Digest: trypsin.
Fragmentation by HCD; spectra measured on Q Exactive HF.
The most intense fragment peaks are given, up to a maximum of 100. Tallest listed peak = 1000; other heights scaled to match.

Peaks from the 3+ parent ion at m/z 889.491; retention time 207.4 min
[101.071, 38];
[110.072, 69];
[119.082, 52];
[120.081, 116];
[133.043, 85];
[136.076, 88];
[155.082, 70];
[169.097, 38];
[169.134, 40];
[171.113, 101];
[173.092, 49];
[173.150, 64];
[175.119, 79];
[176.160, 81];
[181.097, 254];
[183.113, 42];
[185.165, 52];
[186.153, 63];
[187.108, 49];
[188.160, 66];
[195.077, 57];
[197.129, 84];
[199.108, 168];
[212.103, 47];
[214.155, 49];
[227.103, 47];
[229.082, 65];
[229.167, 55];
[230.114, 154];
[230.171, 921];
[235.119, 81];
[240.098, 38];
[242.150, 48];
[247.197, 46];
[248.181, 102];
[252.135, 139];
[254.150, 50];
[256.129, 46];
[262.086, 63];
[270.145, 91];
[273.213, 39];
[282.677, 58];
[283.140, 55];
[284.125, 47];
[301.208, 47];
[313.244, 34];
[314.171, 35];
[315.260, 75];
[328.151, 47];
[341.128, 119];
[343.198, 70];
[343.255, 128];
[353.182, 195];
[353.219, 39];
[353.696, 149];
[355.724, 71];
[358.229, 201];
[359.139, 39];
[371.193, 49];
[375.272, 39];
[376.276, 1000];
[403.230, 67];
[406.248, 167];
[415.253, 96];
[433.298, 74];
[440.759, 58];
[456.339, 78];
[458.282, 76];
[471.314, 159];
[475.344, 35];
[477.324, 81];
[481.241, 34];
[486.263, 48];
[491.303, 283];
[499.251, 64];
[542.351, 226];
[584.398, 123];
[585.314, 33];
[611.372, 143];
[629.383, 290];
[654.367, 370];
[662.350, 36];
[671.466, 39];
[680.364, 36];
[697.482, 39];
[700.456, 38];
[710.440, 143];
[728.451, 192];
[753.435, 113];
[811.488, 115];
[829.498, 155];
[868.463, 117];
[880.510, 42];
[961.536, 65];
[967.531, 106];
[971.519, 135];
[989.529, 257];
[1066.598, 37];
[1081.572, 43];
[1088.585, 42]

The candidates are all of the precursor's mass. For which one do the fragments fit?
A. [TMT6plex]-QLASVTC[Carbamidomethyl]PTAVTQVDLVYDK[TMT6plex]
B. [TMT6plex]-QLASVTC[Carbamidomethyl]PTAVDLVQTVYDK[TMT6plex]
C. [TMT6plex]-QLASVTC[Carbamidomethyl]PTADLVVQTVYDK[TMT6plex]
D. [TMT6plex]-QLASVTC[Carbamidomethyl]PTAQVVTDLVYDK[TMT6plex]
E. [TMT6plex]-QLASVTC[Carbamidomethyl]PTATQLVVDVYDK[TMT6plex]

Answer: E

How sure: 99%
Explained peaks:
101.07: imm(Q)
133.04: imm(C(cam))
136.08: imm(Y)
230.17: intact tag
252.14: int. PTA-18
270.15: int. PTA
314.17: int. VVD
341.13: int. TC[Carbamidomethyl]P-18
343.20: int. TQL
358.23: b1
359.14: int. TC[Carbamidomethyl]P
371.19: int. PTAT
376.28: y1
471.31: b2
491.30: y2
499.25: int. PTATQ
542.35: b3
611.37: b4-18
629.38: b4
654.37: y3
700.46: a5
710.44: b5-18
728.45: b5
753.44: y4
811.49: b6-18
829.50: b6
868.46: y5
961.54: a7
967.53: y6
971.52: b7-18
989.53: b7
1066.60: y7